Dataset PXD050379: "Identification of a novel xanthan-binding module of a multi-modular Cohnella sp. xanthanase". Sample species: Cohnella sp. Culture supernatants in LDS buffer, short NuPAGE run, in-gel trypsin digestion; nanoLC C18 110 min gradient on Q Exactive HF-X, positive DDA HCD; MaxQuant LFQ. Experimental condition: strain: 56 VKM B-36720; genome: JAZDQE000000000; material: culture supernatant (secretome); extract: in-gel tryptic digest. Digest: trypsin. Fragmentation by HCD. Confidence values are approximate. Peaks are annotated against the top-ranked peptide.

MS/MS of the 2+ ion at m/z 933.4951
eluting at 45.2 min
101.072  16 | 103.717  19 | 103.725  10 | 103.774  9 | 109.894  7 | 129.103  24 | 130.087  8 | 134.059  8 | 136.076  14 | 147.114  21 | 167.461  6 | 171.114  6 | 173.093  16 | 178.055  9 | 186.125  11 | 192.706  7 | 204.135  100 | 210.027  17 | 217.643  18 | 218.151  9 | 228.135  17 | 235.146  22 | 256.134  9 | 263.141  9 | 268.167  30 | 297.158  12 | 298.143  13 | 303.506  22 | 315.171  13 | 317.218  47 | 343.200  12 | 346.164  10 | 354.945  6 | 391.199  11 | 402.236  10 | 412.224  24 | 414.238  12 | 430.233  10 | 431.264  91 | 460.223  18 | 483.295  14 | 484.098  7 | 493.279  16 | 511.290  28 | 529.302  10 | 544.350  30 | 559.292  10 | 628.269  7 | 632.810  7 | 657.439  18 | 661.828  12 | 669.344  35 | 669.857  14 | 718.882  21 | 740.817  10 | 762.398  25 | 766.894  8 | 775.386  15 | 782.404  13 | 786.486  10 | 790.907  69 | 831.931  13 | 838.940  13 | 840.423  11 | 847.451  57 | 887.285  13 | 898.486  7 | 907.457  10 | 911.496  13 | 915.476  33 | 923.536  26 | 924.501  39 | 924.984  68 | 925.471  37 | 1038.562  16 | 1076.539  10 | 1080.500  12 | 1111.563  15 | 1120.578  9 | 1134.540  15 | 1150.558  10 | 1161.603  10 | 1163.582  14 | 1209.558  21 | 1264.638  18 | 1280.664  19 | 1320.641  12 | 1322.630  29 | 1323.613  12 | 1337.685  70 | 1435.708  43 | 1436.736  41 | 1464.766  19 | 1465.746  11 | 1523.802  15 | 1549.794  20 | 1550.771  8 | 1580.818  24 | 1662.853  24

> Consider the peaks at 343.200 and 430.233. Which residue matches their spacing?
Difference 87.033, in line with serine (S) (residue mass 87.032).

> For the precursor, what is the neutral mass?
(m/z − 1.00728) × 2 = 1864.976 Da.

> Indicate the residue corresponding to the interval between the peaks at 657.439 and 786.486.
Taking the difference yields 129.047, in agreement with glutamate (E), residue mass 129.043.

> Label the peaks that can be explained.
147.114: y1 +K
204.135: y2 +G
317.218: y3 +I
431.264: y4 +N
544.350: y5 +I
657.439: y6 +L
786.486: y7 +E
923.536: y8 +H
1038.562: y9 +D
1280.664: y11 +NQ
1337.685: y12 +G
669.344: y12^2
1436.736: y13 +V
718.882: y13^2
1523.802: y14 +S
762.398: y14^2
1580.818: y15 +G
790.907: y15^2
847.451: y16^2 +I
173.093: b2 +AT
343.200: b4 +IG
430.233: b5 +S
529.302: b6 +V
1080.500: b11
1209.558: b12 +E
1322.630: b13 +L
661.828: b13^2
1435.708: b14 +I
775.386: b15^2 +N
1662.853: b16 +I
831.931: b16^2
129.103: y1-H2O
130.087: y1-NH3
186.125: y2-H2O
414.238: y4-NH3
782.404: y15-NH3^2
838.940: y16-NH3^2
268.167: b3-H2O
412.224: b5-H2O
511.290: b6-H2O
402.236: a5
924.501: p-H2O^2
924.984: p-NH3^2
171.114: internal-IG
228.135: internal-IN
493.279: internal-HELI
101.072: imm(Q)

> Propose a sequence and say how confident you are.
ATIGSVGNQDHELINIGK
Probability correct: 99%
Competing matches: none

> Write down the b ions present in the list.
b2, b4, b5, b6, b11, b12, b13, b14, b15 and b16.

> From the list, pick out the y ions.
y1, y2, y3, y4, y5, y6, y7, y8, y9, y11, y12, y13, y14, y15 and y16.